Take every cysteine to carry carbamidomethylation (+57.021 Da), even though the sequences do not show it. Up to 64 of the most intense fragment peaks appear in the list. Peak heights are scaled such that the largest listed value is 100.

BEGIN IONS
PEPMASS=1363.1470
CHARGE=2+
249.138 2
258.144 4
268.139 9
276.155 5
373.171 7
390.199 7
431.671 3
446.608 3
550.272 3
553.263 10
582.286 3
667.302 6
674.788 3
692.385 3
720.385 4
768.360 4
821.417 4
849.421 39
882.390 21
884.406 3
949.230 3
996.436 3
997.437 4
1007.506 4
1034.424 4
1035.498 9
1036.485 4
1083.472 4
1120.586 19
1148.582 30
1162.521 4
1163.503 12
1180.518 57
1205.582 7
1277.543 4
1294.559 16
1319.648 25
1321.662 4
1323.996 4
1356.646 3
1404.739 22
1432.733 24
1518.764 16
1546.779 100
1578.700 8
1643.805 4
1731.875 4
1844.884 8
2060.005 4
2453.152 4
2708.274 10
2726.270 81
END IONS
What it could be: {"(-17.03)-QRPGQGLEWIGEINPSNGGTNFNEK": "90%"}
Calculated monoisotopic mass: 2724.2892 Da
Precursor mass error: -3.6 ppm
Bonds covered: 8 of 24
Measured neutral mass: 2724.279 Da
Stretches of unproven order: Q1-R2, P3-Q5, G6-L7, G11-F22, E24-K25
Peak annotations: 849.421 -> b8; 1148.582 -> b10; 1120.586 -> a10; 1035.498 -> b9; 268.139 -> b2; 390.199 -> y3; 373.171 -> y3-17; 276.155 -> y2; 258.144 -> y2-18; 1007.506 -> a9; 720.385 -> b7; 692.385 -> a7; 550.272 -> b5

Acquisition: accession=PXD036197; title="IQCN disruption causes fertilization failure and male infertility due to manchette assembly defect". Derived from Mus musculus. Sample conditions: strain: C57BL/6J; material: testis; time: 8 weeks of age; extract: calmodulin immunoprecipitation eluate. Digestion of the proteins employed trypsin. Measured on Q Exactive HF. These are deconvoluted peaks, so an ion of higher charge, the precursor included, can appear at its 1+ m/z.